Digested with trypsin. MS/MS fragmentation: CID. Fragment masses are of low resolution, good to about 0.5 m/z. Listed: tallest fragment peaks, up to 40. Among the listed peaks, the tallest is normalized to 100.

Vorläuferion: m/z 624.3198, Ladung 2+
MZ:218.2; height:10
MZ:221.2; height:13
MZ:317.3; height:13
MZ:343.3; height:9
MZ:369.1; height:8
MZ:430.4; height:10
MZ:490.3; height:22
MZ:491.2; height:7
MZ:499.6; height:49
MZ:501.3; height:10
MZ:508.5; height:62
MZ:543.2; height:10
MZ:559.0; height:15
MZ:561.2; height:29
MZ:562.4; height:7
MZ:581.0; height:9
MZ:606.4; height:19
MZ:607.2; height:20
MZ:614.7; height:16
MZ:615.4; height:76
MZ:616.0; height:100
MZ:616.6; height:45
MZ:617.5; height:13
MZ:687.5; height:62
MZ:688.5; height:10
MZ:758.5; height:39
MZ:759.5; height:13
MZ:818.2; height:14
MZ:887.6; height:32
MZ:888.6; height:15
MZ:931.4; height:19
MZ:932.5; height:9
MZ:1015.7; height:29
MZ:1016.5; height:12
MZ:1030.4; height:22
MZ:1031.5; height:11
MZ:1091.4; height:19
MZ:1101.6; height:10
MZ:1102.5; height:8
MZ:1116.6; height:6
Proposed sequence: MTQEAADAIVAK
Estimated probability: 0.99
Modified residues: none
Molecular formula: C52H90N14O19S
Calculated mass: 1246.6227 Da
Share of listed intensity explained: 72%
Bond coverage: 11 of 11
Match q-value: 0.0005
Protein match: 3-hydroxybutyryl-CoA dehydrogenase (SAMN02745229_03521, A0A1M6DHA0)
Neutral mass: 1246.625 Da
Order not shown by the fragments: none
Interpreted peaks: 218.2: y2, 317.3: y3, 343.3: b3-H2O, 430.4: y4, 490.3: b4, 491.2: b4 iso1, 501.3: y5, 508.5: y10++, 543.2: b5-H2O, 559.0: y11++, 561.2: b5, 562.4: b5 iso1, 615.4: prec-H2O++, 616.6: y6, 617.5: y6 iso1, 687.5: y7, 688.5: y7 iso1, 758.5: y8, 759.5: y8 iso1, 818.2: b8, 887.6: y9, 888.6: y9 iso1, 931.4: b9, 932.5: b9 iso1, 1015.7: y10, 1016.5: y10 iso1, 1030.4: b10, 1031.5: b10 iso1, 1101.6: b11, 1102.5: b11 iso1, 1116.6: y11